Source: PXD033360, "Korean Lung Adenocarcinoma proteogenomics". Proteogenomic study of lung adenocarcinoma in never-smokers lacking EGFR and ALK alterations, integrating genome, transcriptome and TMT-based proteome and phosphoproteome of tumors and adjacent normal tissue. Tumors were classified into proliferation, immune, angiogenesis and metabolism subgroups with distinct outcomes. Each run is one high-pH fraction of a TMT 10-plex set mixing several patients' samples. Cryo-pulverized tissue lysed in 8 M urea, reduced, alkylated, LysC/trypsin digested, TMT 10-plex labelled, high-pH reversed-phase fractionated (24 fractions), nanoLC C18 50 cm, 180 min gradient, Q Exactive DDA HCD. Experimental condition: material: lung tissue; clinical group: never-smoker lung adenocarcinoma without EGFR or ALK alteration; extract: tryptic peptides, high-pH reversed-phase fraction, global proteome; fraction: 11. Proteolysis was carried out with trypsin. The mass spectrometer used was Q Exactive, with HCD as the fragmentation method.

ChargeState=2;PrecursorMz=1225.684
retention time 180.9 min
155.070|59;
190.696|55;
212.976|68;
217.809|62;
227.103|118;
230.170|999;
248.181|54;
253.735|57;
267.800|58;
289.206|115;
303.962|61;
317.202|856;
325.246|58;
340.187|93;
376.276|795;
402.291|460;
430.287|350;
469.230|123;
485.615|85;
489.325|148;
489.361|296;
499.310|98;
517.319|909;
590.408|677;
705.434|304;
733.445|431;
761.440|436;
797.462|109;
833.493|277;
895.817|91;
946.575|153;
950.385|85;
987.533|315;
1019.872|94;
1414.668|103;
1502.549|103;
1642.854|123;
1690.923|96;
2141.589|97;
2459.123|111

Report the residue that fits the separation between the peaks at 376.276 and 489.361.
It works out to 113.085, which fits leucine or isoleucine (L/I) (residue mass 113.084).

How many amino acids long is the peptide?
It has 17 residues.

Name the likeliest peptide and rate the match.
(tmt)-SISPFPELEQFLQDTIK(tmt) - 0.99

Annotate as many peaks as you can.
mz,ion
230.170,intact tag
517.319,b_3
317.202,b_1
376.276,y_1
590.408,y_3
402.291,a_2
761.440,b_5
733.445,a_5
430.287,b_2
987.533,b_7
705.434,y_4
489.361,y_2
833.493,y_5
946.575,y_6
489.325,a_3
469.230,internal-PELE
227.103,internal-PE
289.206,a_1
499.310,b_3-H2O
340.187,internal-PEL

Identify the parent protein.
FAD synthase (FLAD1, Q8NFF5), residues 438 to 454.

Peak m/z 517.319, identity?
That peak, m/z 517.319, is b_3: the first 3 residues (SIS), charge 1+.

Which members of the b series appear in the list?
b1, b2, b3, b5 and b7.

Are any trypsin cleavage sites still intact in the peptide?
No site was missed.